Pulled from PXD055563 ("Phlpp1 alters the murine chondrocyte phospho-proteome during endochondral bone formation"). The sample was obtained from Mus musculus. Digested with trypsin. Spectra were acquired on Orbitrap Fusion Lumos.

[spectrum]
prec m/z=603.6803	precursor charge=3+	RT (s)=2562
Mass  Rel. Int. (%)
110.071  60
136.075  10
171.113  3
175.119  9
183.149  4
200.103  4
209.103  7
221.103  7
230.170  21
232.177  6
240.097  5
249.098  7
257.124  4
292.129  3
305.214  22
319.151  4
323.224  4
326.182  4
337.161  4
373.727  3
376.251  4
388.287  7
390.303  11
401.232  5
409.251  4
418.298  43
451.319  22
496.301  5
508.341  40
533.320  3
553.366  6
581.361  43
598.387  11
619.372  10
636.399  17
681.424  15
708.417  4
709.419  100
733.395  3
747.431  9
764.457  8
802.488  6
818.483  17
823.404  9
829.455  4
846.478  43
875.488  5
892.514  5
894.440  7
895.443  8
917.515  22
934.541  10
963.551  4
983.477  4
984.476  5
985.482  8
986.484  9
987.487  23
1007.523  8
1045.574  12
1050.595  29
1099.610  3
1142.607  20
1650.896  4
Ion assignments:
- 709.419: b3
- 110.071: H immonium
- 846.478: b4
- 418.298: b1
- 581.361: b2
- 508.341: y2
- 917.515: b5
- 305.214: intact tag
- 451.319: y1
- 636.399: y3
- 818.483: a4
- 681.424: a3
- 1045.574: b6
- 390.303: a1
- 136.075: Y immonium
- 619.372: y3-NH3
- 747.431: y4-NH3
- 764.457: y4
- 209.103: internal-HA
- 553.366: a2
- 875.488: y5-NH3
- 892.514: y5
- 829.455: b4-NH3
- 257.124: internal-QQ
- 963.551: y6
- 200.103: internal-AQ
- 337.161: internal-QHA
- 292.129: internal-YQ
Putative peptide: (tmtpro)-LYQHAQQQGK(tmtpro), very strong
Mods: a TMTpro tag on the N-terminus and a TMTpro tag on K10 | Formula: C68[13C]14H131N19[15N]4O22 | Share of listed intensity explained: 66% | Bond coverage: 9 of 9 | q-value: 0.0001 | Source protein: Latent-transforming growth factor beta-binding protein 1 (Ltbp1, Q8CG19) | Organism: Mus musculus | Measured neutral mass: 1808.019 Da | Order taken from the database: none